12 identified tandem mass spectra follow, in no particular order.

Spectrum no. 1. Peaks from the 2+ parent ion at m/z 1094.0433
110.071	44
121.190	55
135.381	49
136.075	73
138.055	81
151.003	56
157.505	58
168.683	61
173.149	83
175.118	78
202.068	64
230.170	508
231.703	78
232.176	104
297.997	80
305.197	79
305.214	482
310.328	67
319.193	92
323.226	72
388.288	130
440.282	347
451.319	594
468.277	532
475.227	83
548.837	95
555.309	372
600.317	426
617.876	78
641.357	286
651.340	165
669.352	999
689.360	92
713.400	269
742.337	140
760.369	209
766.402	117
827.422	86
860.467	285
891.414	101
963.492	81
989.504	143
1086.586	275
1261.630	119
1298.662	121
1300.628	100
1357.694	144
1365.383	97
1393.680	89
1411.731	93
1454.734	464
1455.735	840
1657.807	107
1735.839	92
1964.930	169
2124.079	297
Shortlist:
  [+304.2071]-YSNPPSM[+15.9949]TEFLC[+45.9877]K[+304.2071] [90%]
Fragment ions:
- immonium Y, 136.075
- whole tag, 305.214
- a1, 440.282
- y1, 451.319
- b1, 468.277
- b2, 555.309
- y2, 600.317
- a3, 641.357
- b3-18, 651.340
- b3, 669.352
- y3, 713.400
- b4, 766.402
- y4, 860.467
- y5, 989.504
- y10-64, 1454.734

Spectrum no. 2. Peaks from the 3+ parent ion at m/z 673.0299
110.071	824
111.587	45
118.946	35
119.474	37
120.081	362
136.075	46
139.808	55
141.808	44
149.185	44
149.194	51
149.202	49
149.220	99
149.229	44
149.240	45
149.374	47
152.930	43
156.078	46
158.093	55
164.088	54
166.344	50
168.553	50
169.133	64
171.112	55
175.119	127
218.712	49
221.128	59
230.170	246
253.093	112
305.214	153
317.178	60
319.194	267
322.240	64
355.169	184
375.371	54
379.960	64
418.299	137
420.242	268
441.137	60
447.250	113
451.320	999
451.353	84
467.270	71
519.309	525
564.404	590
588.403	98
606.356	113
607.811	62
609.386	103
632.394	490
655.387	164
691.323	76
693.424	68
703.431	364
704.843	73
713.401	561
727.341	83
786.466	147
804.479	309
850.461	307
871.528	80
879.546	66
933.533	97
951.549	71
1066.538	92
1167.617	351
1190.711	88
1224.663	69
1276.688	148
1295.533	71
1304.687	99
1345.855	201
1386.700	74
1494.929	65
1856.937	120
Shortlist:
  [+304.2071]-DVIATFTDHC[+45.9877]IK[+304.2071] [90%]
Fragment ions:
- immonium H, 110.071
- immonium F, 120.081
- internal DH, 253.093
- whole tag, 305.214
- b1, 420.242
- y1, 451.320
- b2, 519.309
- y2, 564.404
- b3, 632.394
- b4, 703.431
- y3, 713.401
- b10^2, 727.341
- b5-18, 786.466
- b5, 804.479
- y4, 850.461
- b6-18, 933.533
- b6, 951.549
- y6, 1066.538
- b8, 1167.617
- a9, 1276.688
- b9, 1304.687

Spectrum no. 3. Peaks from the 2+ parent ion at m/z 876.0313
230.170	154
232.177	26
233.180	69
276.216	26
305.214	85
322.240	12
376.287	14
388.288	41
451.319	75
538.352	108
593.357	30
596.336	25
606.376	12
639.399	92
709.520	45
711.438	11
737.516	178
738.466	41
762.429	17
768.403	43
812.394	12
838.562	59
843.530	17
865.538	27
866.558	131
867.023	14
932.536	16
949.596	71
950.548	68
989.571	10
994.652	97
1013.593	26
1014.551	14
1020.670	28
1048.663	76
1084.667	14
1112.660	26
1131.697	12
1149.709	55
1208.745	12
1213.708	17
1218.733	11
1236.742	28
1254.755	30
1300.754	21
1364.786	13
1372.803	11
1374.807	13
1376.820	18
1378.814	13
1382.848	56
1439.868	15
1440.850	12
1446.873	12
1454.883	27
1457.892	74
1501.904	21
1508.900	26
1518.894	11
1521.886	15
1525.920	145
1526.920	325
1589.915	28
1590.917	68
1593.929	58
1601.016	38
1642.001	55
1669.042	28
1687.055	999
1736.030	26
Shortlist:
  (+304.21)-K(+304.21)EM(+15.99)VTSK(+304.21) [99%]
Fragment ions:
- whole tag, 305.214
- y1, 451.319
- y2, 538.352
- y3, 639.399
- a1, 709.520
- b1, 737.516
- y4, 738.466
- a2, 838.562
- b2, 866.558
- precursor-18^2, 867.023
- b3-64, 949.596
- y6-64, 950.548
- b3, 1013.593
- y6, 1014.551
- b4-64, 1048.663
- a4, 1084.667
- b4, 1112.660
- b5-64, 1149.709
- b5, 1213.708
- b6-64, 1236.742

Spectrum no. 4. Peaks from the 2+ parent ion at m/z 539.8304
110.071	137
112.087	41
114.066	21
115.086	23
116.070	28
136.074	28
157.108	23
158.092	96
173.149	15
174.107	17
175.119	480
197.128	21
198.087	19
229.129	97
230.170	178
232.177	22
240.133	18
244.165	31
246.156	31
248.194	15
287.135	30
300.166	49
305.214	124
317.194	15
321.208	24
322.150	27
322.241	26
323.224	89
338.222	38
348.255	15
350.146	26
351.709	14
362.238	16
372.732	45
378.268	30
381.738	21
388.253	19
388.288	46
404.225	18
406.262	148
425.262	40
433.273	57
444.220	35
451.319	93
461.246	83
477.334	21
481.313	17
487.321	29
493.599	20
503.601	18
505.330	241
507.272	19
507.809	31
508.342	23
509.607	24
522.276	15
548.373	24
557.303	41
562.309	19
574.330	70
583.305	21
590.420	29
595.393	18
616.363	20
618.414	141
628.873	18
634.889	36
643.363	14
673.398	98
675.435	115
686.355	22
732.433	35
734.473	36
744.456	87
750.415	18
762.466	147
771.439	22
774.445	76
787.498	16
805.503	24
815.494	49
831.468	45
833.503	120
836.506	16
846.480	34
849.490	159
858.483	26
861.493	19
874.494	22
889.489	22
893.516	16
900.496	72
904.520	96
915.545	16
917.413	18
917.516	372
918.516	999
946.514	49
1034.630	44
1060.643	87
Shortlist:
  (+304.21)-TVIGSAAR [99%]
Fragment ions:
- immonium R-17, 112.087
- y1-18, 157.108
- y1-17, 158.092
- y1, 175.119
- y2-17, 229.129
- y2, 246.156
- internal GSAA, 287.135
- y3-17, 300.166
- whole tag, 305.214
- y3, 317.194
- a1, 378.268
- y4, 404.225
- b1, 406.262
- y5-17, 444.220
- y5, 461.246
- a2, 477.334
- b2-18, 487.321
- b2, 505.330
- y6-17, 557.303
- y6, 574.330
- a3, 590.420
- b3, 618.414
- y7, 673.398
- b4, 675.435
- a5, 734.473
- b5-18, 744.456
- b5, 762.466
- b6-18, 815.494
- b6, 833.503

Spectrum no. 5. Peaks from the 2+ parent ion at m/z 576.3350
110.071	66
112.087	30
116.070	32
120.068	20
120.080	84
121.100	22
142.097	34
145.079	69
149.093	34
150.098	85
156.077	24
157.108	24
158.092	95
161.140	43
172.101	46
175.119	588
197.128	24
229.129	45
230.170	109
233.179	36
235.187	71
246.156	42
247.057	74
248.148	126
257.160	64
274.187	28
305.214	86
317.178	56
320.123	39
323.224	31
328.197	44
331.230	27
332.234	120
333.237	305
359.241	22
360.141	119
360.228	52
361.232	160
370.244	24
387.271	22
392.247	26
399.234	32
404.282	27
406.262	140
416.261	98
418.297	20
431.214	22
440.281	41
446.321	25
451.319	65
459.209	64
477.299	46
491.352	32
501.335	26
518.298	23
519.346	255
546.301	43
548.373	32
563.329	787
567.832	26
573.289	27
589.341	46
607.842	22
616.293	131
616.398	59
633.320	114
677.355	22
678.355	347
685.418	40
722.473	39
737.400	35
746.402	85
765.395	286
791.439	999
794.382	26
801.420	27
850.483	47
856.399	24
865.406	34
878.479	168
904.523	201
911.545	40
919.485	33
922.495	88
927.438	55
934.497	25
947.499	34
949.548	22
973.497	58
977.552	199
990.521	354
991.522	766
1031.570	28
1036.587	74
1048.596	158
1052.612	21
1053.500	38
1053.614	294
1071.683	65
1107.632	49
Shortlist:
  [+304.2071]-TLPC[+45.9877]LVR [90%]
Fragment ions:
- immonium R-17, 112.087
- y1-18, 157.108
- y1-17, 158.092
- y1, 175.119
- y2-17, 257.160
- y2, 274.187
- whole tag, 305.214
- internal LPC[+45.9877], 360.141
- y3-17, 370.244
- y3, 387.271
- b1, 406.262
- internal PC[+45.9877]LV, 459.209
- a2, 491.352
- b2-18, 501.335
- b2, 519.346
- y5-17, 616.293
- b3, 616.398
- y5, 633.320
- a4, 737.400
- y6, 746.402
- b4, 765.395
- a5, 850.483
- b5, 878.479
- a6, 949.548
- b6, 977.552

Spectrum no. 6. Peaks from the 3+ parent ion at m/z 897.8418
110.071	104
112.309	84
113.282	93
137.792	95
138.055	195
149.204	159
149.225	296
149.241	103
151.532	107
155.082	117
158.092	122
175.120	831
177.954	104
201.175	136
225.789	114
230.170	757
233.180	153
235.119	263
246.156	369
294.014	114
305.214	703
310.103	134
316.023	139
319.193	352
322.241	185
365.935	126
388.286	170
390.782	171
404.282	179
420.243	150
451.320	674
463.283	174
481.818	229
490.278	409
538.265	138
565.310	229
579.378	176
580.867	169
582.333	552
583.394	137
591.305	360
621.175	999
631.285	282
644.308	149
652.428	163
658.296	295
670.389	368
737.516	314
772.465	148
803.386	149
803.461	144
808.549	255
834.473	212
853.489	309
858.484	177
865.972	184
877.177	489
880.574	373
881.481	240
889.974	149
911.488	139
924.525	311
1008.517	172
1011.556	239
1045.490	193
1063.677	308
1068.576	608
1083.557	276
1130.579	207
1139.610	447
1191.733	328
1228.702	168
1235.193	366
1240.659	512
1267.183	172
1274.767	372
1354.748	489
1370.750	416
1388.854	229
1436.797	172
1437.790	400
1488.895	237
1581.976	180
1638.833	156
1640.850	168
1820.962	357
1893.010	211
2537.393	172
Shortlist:
  (+304.21)-K(+304.21)APGTQM(+15.99)LTAGSASALPGVGPR [99%]
Fragment ions:
- y1-17, 158.092
- y1, 175.120
- whole tag, 305.214
- b4^2, 481.818
- y6-17, 565.310
- y6, 582.333
- internal PGTQM(+15.99)L, 644.308
- b1, 737.516
- b10-18^2, 803.461
- b2, 808.549
- y9, 853.489
- y10, 924.525
- y11, 1011.556
- b5, 1063.677
- y12, 1068.576
- y13, 1139.610
- b6, 1191.733
- y14, 1240.659
- b7-64, 1274.767
- b9-64, 1488.895

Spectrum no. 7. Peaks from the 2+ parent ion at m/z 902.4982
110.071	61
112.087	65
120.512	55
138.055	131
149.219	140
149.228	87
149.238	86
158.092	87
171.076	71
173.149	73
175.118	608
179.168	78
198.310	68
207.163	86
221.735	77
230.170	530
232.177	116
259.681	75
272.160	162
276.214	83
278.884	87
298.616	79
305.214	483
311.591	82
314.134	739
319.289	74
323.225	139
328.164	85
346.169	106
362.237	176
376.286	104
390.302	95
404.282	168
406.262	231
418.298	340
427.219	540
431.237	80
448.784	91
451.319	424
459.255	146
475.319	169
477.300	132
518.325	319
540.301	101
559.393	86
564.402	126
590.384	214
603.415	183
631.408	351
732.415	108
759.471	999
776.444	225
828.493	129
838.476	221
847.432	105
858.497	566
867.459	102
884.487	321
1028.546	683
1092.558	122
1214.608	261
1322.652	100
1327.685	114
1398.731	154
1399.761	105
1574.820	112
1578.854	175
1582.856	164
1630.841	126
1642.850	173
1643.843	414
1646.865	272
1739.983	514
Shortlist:
  (+304.21)-TALGEPSAAASLAQGR [90%]
Fragment ions:
- immonium R-17, 112.087
- y1-17, 158.092
- y1, 175.118
- whole tag, 305.214
- b1, 406.262
- y4, 431.237
- b2, 477.300
- b3, 590.384
- b5, 776.444
- y11, 1028.546
- y13, 1214.608
- y14, 1327.685
- y15, 1398.731

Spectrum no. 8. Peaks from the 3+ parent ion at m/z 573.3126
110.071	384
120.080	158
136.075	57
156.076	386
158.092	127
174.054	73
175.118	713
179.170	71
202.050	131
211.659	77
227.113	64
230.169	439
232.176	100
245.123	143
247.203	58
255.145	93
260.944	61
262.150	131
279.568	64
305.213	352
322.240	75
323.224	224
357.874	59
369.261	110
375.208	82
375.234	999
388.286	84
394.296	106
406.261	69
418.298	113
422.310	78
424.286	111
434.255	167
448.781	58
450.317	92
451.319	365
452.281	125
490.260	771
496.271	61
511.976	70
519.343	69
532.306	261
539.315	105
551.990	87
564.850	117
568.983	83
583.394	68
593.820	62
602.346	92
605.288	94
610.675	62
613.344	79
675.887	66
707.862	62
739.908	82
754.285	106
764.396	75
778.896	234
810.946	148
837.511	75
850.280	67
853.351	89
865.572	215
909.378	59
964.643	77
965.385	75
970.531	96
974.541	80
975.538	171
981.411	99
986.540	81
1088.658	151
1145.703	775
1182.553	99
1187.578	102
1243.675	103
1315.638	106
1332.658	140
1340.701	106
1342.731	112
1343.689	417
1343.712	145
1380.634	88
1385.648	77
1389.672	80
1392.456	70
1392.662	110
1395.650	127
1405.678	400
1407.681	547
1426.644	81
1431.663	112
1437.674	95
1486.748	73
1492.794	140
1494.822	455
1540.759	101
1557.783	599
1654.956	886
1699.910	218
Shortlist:
  [+304.2071]-K[+304.2071]QVC[+45.9877]DDISR [90%]
Fragment ions:
- y1-17, 158.092
- y1, 175.118
- y2-17, 245.123
- y2, 262.150
- whole tag, 305.213
- b1^2, 369.261
- y3, 375.234
- b2-18^2, 424.286
- y4, 490.260
- y5, 605.288
- y6, 754.285
- y7, 853.351
- b2, 865.572
- b3, 964.643
- y8, 981.411
- b6, 1343.689

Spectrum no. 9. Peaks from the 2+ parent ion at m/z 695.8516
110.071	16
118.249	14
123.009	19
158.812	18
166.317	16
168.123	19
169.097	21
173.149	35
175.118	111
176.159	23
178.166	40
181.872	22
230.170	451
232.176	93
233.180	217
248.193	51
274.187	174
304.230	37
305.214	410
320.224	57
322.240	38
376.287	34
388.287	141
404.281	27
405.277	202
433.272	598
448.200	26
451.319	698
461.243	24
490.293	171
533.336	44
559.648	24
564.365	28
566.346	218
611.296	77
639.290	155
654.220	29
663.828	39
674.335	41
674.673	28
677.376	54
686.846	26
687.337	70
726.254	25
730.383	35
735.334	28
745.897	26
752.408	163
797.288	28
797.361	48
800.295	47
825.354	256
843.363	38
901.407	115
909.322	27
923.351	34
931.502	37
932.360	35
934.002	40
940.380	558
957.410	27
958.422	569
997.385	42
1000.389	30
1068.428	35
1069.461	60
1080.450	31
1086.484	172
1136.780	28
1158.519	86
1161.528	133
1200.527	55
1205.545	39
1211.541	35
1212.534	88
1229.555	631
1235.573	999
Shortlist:
  [+304.2071]-QGC[+45.9877]GEDK[+304.2071] [90%]
Fragment ions:
- whole tag, 305.214
- a1, 405.277
- b1, 433.272
- y1, 451.319
- b2, 490.293
- y2, 566.346
- a3, 611.296
- b3, 639.290
- y3-18, 677.376
- precursor-18^2, 686.846
- precursor-17^2, 687.337
- y4, 752.408
- a5, 797.361
- b5, 825.354
- y5, 901.407
- b6-17, 923.351
- b6, 940.380
- y6, 958.422

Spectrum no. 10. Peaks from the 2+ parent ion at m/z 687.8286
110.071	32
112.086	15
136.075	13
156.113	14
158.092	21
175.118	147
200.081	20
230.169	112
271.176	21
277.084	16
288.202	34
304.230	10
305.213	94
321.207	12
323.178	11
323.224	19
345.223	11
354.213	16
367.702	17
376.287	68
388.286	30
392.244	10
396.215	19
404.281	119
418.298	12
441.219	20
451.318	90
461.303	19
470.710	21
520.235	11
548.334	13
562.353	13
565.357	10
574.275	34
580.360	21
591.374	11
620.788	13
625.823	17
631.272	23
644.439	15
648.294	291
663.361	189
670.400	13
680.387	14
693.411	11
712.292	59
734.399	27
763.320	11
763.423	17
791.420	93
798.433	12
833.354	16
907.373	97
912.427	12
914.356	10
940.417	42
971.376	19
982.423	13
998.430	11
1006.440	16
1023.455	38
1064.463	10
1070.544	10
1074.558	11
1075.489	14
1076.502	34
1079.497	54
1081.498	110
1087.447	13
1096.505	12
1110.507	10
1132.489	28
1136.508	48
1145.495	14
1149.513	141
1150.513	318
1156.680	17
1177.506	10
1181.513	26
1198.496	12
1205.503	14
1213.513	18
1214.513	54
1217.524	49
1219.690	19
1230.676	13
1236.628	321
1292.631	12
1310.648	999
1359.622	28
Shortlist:
  [+304.2071]-VGSDQC[+45.9877]M[+15.9949]LR [90%]
Fragment ions:
- immonium R-17, 112.086
- y1-17, 158.092
- y1, 175.118
- y2-17, 271.176
- y2, 288.202
- whole tag, 305.213
- a1, 376.287
- b1, 404.281
- b2, 461.303
- y4-64, 520.235
- b3, 548.334
- y5-64, 648.294
- b4, 663.361
- y5, 712.292
- y6-64, 763.320
- a5, 763.423
- b5, 791.420
- y8-64, 907.373
- a6, 912.427
- y7, 914.356
- b6, 940.417
- y8, 971.376
- b7-64, 1023.455
- b7, 1087.447

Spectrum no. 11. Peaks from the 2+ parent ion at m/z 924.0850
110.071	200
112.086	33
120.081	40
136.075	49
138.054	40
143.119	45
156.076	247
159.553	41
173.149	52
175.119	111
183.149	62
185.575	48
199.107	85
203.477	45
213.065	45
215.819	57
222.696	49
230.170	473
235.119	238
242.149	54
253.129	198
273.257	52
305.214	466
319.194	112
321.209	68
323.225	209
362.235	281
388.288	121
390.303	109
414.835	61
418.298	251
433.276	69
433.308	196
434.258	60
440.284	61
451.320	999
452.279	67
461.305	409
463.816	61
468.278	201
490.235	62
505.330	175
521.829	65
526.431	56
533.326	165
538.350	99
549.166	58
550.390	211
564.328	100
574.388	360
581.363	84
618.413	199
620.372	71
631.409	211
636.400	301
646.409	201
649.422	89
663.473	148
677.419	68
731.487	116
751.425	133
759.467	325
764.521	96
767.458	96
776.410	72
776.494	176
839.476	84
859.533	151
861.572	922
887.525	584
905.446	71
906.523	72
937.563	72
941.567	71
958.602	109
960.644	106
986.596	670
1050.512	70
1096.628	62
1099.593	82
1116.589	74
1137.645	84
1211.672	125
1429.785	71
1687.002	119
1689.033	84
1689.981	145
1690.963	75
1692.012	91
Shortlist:
  (+304.21)-GVLGQQVPTLVK(+304.21) [99%]
Fragment ions:
- whole tag, 305.214
- b1, 362.235
- a2, 433.308
- y1, 451.320
- b2, 461.305
- y2, 550.390
- b3, 574.388
- b4, 631.409
- y3, 663.473
- b5, 759.467
- y4, 764.521
- a6, 859.533
- y5, 861.572
- b6, 887.525
- a7, 958.602
- y6, 960.644
- b7, 986.596

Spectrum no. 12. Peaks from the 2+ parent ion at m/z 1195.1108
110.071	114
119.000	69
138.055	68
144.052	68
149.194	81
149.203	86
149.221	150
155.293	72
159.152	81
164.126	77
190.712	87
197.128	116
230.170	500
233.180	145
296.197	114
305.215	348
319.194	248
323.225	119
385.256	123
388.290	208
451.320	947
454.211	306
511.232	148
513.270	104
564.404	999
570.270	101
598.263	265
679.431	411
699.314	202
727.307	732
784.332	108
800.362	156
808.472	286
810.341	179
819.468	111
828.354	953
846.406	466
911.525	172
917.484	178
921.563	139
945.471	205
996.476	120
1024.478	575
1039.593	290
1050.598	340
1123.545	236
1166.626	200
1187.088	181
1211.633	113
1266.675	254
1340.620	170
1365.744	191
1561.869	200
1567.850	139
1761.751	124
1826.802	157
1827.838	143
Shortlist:
  [+304.2071]-C[+45.9877]GSETPVVTDELEDLK[+304.2071] [90%]
Fragment ions:
- internal PV, 197.128
- internal PVV, 296.197
- whole tag, 305.215
- y1, 451.320
- b1, 454.211
- b2, 511.232
- y2, 564.404
- a3, 570.270
- b3, 598.263
- y3, 679.431
- a4, 699.314
- b4, 727.307
- a5, 800.362
- y4, 808.472
- b5-18, 810.341
- b5, 828.354
- y5, 921.563
- a7, 996.476
- b7, 1024.478
- y6, 1050.598
- b8, 1123.545
- y8, 1266.675
- y9, 1365.744
- y11, 1561.869

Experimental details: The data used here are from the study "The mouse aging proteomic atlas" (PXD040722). Sample: Mus musculus. The peptides result from digestion with trypsin. Acquired on Orbitrap Fusion Lumos.